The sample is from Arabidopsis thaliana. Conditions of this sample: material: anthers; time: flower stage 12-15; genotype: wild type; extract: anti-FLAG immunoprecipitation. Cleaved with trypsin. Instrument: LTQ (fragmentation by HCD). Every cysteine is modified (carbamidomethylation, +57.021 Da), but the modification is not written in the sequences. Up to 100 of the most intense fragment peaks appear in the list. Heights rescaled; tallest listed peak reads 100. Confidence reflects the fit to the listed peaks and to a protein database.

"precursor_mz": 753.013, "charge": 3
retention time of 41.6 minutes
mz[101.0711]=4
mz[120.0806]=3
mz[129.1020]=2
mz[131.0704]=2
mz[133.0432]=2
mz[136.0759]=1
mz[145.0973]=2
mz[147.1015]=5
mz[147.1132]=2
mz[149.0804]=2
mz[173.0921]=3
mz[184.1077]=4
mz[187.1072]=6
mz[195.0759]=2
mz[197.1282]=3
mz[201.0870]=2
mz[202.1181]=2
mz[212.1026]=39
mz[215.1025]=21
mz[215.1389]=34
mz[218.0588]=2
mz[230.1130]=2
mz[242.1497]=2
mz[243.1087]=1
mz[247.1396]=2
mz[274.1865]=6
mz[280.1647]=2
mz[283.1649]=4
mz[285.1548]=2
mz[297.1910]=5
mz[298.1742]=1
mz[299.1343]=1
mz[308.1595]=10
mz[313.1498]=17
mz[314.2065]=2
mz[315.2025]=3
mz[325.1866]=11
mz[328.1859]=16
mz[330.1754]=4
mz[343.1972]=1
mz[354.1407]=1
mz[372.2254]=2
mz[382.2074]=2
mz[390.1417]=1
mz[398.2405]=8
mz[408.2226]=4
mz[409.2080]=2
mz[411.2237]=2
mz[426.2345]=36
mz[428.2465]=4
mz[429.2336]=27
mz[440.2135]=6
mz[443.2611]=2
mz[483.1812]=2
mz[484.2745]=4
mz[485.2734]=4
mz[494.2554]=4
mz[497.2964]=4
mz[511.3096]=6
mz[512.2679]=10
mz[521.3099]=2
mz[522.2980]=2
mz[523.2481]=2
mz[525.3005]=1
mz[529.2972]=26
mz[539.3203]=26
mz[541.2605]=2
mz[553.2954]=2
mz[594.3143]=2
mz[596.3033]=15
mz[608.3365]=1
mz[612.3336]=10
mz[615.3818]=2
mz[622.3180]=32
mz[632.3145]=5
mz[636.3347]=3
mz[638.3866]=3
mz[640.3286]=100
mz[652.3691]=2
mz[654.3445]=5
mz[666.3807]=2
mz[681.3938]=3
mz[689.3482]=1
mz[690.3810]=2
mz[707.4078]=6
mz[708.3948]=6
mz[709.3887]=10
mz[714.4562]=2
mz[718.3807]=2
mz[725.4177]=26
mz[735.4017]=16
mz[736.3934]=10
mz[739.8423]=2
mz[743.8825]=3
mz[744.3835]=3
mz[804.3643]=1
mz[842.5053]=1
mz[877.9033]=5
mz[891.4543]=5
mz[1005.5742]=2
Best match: ATGCIFEYDATHPEGSGIGFK - probable, 90%
Theoretical neutral mass: 2256.0157 Da
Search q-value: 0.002
Neutral mass: 2256.017 Da
Specificity: one end was not made by the enzyme
Interpreted peaks:
y1: 147.1132
y5: 521.3099
y6: 608.3365
y9: 891.4543
y14++: 739.8423
y15++: 804.3643
y16++: 877.9033
b2: 173.0921
b3: 230.1130
b4: 390.1417
y1-H2O: 129.1020
b3-H2O: 212.1026
a2: 145.0973
a3: 202.1181
imm. F: 120.0806
imm. C(cam): 133.0432
imm. Y: 136.0759